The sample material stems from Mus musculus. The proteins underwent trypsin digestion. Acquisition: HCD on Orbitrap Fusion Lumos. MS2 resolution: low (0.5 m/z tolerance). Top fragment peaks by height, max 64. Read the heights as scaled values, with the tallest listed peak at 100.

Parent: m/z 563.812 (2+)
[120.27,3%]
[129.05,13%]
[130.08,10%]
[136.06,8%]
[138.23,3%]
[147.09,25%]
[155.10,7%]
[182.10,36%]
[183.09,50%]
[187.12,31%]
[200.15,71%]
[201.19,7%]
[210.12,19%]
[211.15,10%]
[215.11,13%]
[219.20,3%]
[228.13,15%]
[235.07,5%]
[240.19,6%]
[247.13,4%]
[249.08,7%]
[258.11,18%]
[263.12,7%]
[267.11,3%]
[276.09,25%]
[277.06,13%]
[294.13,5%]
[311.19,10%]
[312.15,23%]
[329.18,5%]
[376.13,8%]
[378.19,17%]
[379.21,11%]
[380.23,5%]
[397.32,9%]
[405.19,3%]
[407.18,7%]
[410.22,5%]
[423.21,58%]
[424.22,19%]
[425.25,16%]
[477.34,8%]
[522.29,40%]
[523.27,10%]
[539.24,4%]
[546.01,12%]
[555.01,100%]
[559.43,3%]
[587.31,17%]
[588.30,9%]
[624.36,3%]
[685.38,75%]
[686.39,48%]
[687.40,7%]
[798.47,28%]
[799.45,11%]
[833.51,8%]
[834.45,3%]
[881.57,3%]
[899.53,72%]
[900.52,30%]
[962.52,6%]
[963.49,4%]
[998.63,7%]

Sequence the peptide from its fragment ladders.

Since the precursor at m/z 563.812 has charge 2+, its neutral mass is 1125.609 Da.

The y-ion series, read from the C-terminus, with a start of 19.018 (water plus a proton):
y1 147.09: +128.07 = K/Q
y2 276.09: +129.00 = E
y3 423.21: +147.12 = F
y4 522.29: +99.08 = V
y5 685.38: +163.09 = Y
y6 798.47: +113.09 = L/I
y7 899.53: +101.06 = T
y8 998.63: +99.10 = V
Step from the final y ion to the whole peptide (MH+): 127.99 = K/Q

b series, N-terminal end first, starting from the mass of a proton (1.007):
b2 228.13: +227.12 = maybe A + R, or K/Q + V, or L/I + N; order not shown
b3 329.18: +101.05 = T

The spectrum is assigned to QVTLYVFEK, calculated mass 1125.607 Da. Telling L from I or K from Q takes more than these masses.

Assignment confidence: near certain, 99%
Interpreted peaks: 555.01 [precursor-H2O++]; 685.38 [y5]; 899.53 [y7]; 200.15 [a2]; 423.21 [y3]; 522.29 [y4]; 900.52 [y7 isotope]; 798.47 [y6]; 276.09 [y2]; 147.09 [y1]; 312.15 [b3-NH3]; 210.12 [b2-H2O]; 258.11 [y2-H2O]; 587.31 [b5-H2O]; 228.13 [b2]; 129.05 [y1-H2O]; 799.45 [y6 isotope]; 523.27 [y4 isotope]; 311.19 [b3-H2O]; 833.51 [b7-H2O]; 136.06 [imm(Y)]; 998.63 [y8]; 962.52 [b8-H2O]; 329.18 [b3]; 405.19 [y3-H2O]; 881.57 [y7-H2O]